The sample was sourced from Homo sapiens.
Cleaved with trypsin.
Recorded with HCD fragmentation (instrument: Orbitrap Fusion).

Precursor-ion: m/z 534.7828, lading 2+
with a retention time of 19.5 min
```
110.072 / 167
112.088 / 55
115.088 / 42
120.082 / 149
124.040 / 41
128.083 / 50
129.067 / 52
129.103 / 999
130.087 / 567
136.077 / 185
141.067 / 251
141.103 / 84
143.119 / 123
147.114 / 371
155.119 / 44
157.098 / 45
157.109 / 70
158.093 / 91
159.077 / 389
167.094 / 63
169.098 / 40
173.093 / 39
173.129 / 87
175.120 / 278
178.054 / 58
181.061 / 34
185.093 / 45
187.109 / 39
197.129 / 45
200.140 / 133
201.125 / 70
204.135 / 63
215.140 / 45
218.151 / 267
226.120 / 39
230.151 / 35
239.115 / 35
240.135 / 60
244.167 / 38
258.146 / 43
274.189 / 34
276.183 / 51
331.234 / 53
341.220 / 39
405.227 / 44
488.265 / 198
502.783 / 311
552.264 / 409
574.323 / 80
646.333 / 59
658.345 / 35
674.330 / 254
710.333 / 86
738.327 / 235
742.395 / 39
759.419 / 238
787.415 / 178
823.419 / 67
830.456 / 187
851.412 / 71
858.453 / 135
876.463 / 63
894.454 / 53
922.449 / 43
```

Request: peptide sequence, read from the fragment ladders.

With a charge of 2+, the precursor at m/z 534.7828 amounts to 1067.551 Da as a neutral molecule.

y series, read from the C-terminus, beginning at water plus a proton (19.018):
y1 147.114: +128.096 = K
y2 218.151: +71.037 = A
y3 331.234: +113.083 = L/I
From the final y ion to the full peptide (MH+): 737.32 = a stretch that the mass alone does not identify

From the N-terminus, the b series, with one proton (1.007) as its origin:
b(n) 405.227: +404.220 = a stretch that the mass alone does not identify
b(n) 552.264: +147.037 = M(+15.99)
b(n) 738.327: +186.063 = E(+57.02)
b(n) 851.412: +113.085 = L/I
b(n) 922.449: +71.037 = A
Beyond the last b ion, up to the whole peptide (MH+, less water): 128.10 = K

Result: <gap 404.220>M[Oxidation]E[Carbamidomethyl]LAK, incomplete where a mass is shown. L = Leu or Ile.

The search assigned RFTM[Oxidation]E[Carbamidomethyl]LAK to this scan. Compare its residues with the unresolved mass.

- RFT: calculated 404.217, observed 404.220
Calculated mass 1067.543 Da; observed 1067.551 Da.

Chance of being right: 0.90
Labelled peaks: 112.088: imm R-NH3, 120.082: imm F, 129.103: y1-H2O, 130.087: y1-NH3, 147.114: y1, 200.140: y2-H2O, 201.125: y2-NH3, 218.151: y2, 276.183: a2, 331.234: y3, 405.227: b3, 488.265: b4-CH4SO, 502.783: p-CH4SO^2, 552.264: b4, 674.330: b5-CH4SO, 710.333: a5, 738.327: b5, 787.415: b6-CH4SO, 823.419: a6, 851.412: b6, 858.453: b7-CH4SO, 894.454: a7, 922.449: b7